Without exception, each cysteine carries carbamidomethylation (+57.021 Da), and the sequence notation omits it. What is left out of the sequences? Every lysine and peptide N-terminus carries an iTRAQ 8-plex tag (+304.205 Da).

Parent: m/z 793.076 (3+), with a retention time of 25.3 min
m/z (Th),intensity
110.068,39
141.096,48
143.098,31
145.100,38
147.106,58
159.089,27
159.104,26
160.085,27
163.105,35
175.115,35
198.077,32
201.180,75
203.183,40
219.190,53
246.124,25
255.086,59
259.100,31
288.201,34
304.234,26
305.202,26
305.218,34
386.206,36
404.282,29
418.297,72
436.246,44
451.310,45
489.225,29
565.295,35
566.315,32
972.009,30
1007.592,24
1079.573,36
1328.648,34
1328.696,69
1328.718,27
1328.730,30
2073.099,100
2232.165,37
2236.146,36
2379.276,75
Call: MEVTQRPPMAVTNAVSWR
Confidence: 60%
Next best: n/a
Neutral mass: 2376.206 Da
Ion assignments:
159.089 W immonium
436.246 b(1)
565.295 b(2)
1328.696 y(12)

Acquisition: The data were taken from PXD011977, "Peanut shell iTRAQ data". This one is from Arachis hypogaea. Conditions of this sample: run type: fraction series; material: shell; extract: high-pH reversed-phase peptide fraction; itraq channels: mixed treatment conditions. Digested with trypsin. Instrument = TripleTOF 5600.